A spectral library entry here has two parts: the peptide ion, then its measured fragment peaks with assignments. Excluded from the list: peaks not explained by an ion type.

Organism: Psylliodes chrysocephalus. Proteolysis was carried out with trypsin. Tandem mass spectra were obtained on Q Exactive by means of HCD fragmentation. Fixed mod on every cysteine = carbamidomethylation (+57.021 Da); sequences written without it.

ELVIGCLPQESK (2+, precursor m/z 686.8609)
129.102|4 <y1-H2O+>, 130.086|1 <y1-NH3+>,
133.043|1 <immonium C(cam)>, 147.113|3 <y1+>,
171.113|2 <IG internal>, 185.165|20 <LV-CO internal>,
213.160|9 <LV internal>, 215.139|54 <a2+>,
218.059|1 <GC internal>, 225.123|13 <b2-H2O+>,
226.118|5 <PQ internal>, 234.144|7 <y2+>,
243.134|100 <b2+>, 270.181|1 <VIG internal>,
324.191|18 <b3-H2O+>, 331.144|7 <IGC internal>,
342.202|45 <b3+>, 345.179|4 <y3-H2O+>,
355.161|10 <PQE internal>, 363.187|5 <y3+>,
427.290|1 <a4+>, 431.209|1 <y7++>,
437.276|4 <b4-H2O+>, 442.191|3 <PQES internal>,
444.226|1 <IGCL internal>, 455.285|3 <b4+>,
468.241|1 <LPQE internal>, 491.242|1 <y4+>,
494.297|3 <b5-H2O+>, 570.291|5 <y5-H2O+>,
588.299|73 <y5+>, 701.383|14 <y6+>,
861.413|14 <y7+>, 900.419|1 <y8-H2O+>,
918.434|89 <y8+>, 1031.519|52 <y9+>,
1130.588|14 <y10+>
How sure: confident, 99%

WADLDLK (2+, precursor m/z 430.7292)
84.081|13 <immonium K-NH3>, 86.097|100 <immonium L/I>,
88.040|9 <immonium D>, 101.107|1 <immonium K>,
129.102|25 <y1-H2O+>, 130.086|11 <y1-NH3+>,
147.113|34 <y1+>, 159.092|90 <immonium W>,
201.123|7 <DL-CO internal>, 229.118|6 <DL internal>,
230.129|18 <a2+>, 242.186|8 <y2-H2O+>,
258.123|8 <b2+>, 260.197|72 <y2+>,
373.150|4 <b3+>, 375.225|6 <y3+>,
415.182|11 <ADLD internal>, 488.307|11 <y4+>,
603.333|15 <y5+>, 674.373|24 <y6+>
How sure: confident, 99%